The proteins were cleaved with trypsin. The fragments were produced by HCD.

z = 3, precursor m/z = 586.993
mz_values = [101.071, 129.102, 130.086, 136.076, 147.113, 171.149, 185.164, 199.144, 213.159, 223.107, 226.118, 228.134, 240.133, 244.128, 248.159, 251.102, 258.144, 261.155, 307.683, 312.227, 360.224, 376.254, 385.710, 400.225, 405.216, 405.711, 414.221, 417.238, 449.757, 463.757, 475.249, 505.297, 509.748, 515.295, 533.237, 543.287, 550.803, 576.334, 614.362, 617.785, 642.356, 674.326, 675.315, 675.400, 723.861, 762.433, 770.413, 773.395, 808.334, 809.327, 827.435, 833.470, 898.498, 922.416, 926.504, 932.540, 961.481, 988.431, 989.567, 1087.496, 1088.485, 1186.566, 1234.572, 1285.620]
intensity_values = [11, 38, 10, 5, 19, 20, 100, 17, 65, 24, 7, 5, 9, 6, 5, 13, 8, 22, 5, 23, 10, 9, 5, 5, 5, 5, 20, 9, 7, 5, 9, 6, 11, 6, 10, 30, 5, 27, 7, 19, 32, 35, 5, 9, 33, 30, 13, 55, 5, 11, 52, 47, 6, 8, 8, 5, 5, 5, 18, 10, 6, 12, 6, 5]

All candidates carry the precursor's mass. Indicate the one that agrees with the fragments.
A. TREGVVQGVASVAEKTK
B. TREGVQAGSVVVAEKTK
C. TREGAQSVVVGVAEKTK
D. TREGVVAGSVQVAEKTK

A. Ion types: b and y; matched: 19 for A, 7 for B, 6 for C and 11 for D.

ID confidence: confident, 99%
Matched peaks:
* 147.113 = y1
* 248.159 = y2
* 376.254 = y3
* 505.297 = y4
* 576.334 = y5
* 675.400 = y6
* 762.433 = y7
* 833.470 = y8
* 417.238 = y8++
* 932.540 = y9
* 989.567 = y10
* 543.287 = b5
* 642.356 = b6
* 770.413 = b7
* 385.710 = b7++
* 827.435 = b8
* 414.221 = b8++
* 926.504 = b9
* 463.757 = b9++
* 129.102 = y1-H2O
* 130.086 = y1-NH3
* 550.803 = y11-NH3++
* 405.216 = b8-H2O++
* 405.711 = b8-NH3++
* 515.295 = a5
* 614.362 = a6
* 228.134 = int GVA
* 240.133 = int VAS-H2O
* 258.144 = int VAS
* 101.071 = immonium Q